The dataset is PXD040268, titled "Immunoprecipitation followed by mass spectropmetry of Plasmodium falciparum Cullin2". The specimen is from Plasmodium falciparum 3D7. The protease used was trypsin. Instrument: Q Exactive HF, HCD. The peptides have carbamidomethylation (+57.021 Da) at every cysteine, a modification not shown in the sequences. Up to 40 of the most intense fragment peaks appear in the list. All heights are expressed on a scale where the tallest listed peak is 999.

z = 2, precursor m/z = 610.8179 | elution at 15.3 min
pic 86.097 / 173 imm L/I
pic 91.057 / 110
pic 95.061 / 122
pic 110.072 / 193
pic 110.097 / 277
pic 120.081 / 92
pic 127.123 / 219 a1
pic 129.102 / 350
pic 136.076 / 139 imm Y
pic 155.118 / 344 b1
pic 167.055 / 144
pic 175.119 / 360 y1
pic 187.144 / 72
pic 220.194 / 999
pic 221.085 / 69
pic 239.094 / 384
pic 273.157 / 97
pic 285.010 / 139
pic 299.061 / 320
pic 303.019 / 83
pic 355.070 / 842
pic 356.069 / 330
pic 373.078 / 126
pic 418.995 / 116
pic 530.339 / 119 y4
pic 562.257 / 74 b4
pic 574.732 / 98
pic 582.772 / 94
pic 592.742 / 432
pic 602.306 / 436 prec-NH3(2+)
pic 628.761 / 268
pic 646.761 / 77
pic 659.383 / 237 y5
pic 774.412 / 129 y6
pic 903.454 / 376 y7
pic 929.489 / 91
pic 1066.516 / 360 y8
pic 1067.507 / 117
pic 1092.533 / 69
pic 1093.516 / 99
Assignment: (+26.02)-KYEDEINKR
Match confidence: moderate, 80%
Observed mass: 1219.621 Da